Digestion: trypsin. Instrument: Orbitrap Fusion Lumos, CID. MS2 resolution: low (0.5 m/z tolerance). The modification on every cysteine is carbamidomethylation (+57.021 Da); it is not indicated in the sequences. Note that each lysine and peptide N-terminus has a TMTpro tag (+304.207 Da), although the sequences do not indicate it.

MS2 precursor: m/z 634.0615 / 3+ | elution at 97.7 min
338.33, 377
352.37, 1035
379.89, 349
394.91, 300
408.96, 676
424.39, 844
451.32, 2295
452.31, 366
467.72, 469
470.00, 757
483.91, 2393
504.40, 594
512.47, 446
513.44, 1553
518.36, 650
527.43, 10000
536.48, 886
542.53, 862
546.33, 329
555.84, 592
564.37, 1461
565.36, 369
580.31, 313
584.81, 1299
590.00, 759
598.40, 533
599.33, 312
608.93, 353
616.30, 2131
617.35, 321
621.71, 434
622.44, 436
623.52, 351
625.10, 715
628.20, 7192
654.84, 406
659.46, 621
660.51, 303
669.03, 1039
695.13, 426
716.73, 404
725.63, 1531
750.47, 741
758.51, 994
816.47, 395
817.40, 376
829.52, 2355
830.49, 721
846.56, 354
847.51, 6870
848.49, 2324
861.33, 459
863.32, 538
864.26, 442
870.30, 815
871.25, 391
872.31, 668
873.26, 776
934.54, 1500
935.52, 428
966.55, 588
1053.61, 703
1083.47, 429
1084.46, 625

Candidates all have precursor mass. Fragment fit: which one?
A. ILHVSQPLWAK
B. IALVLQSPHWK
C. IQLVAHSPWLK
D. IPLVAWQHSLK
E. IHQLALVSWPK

Candidate C: IQLVAHSPWLK. The number of matched b and y ions is 3 for A, 3 for B, 19 for C, 7 for D and 4 for E.

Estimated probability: 99%
Peak identities: 424.39 [y4++], 451.32 [y1], 452.31 [y1 iso1], 467.72 [y5++], 483.91 [b6++], 527.43 [b7++], 536.48 [y6++], 564.37 [y2], 565.36 [y2 iso1], 628.20 [prec-H2O+++], 659.46 [b3], 660.51 [b3 iso1], 669.03 [b9++ or y9-H2O++], 725.63 [b10++], 750.47 [y3], 758.51 [b4], 829.52 [b5], 847.51 [y4], 848.49 [y4 iso1], 934.54 [y5], 935.52 [y5 iso1], 966.55 [b6], 1053.61 [b7]